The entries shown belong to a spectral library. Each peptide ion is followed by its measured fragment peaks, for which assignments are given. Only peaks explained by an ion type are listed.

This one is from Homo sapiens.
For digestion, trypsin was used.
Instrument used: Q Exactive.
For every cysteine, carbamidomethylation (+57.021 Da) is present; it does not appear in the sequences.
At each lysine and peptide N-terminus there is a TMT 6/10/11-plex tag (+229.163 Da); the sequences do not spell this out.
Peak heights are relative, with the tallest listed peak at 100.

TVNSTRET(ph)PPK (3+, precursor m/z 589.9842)
112.09,7 "Imm-R-NH3"; 230.17,96 "cleaved tag"
303.22,5 "a1"; 331.22,13 "b1"
376.27,62 "y1"; 430.29,8 "b2"
444.76,26 "b6++"; 473.33,50 "y2"
544.33,8 "b3"; 550.80,100 "b8-H3PO4++"
557.32,46 "p-H3PO4+++"; 570.38,48 "y3"
631.36,10 "b4"; 653.42,5 "y4-H3PO4"
732.41,8 "b5"; 871.49,7 "b6-NH3"
1100.58,5 "b8-H3PO4"
P(correct): 0.99